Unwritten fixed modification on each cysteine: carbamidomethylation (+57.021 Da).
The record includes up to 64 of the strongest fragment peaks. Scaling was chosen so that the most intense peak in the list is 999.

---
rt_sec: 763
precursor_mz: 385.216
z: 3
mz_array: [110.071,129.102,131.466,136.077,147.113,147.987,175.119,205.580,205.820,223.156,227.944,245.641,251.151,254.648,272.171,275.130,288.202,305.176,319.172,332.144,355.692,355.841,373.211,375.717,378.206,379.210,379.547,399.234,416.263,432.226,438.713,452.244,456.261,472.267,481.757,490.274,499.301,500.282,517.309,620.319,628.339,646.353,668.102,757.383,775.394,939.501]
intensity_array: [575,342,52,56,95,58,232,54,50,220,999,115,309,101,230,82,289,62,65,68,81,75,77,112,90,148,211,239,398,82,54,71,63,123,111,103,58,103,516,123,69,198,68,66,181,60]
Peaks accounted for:
110.071,immonium H
175.119,y1
223.156,a2
245.641,b4-H2O++
251.151,b2
254.648,b4++
288.202,y2
319.172,b5++
379.210,p-H2O+++
399.234,y3-NH3
416.263,y3
452.244,y7++
481.757,b8-NH3++
490.274,b4-H2O
499.301,y4-H2O
500.282,y4-NH3
517.309,y4
628.339,y5-H2O
646.353,y5
757.383,y6-H2O
775.394,y6
Top candidate: HLKEETQLR (prob. 0.99)
Molecular formula: C49H84N16O16 | Monoisotopic mass: 1152.6251 Da | Explained intensity: 55% | Bond coverage: 7 of 8 | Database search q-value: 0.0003 | Precursor neutral mass: 1152.626 Da | Order taken from the database: H1-L2

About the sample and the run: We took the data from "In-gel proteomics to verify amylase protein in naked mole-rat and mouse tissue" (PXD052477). Organisms in this study: Mus musculus and Heterocephalus glaber. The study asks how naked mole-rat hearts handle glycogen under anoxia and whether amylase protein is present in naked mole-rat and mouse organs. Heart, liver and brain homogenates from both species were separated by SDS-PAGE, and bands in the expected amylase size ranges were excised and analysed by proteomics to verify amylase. Experimental condition: extract: in-gel tryptic digest. The protease used was trypsin. The fragmentation method was HCD, and the measurements were made on Orbitrap Exploris 480.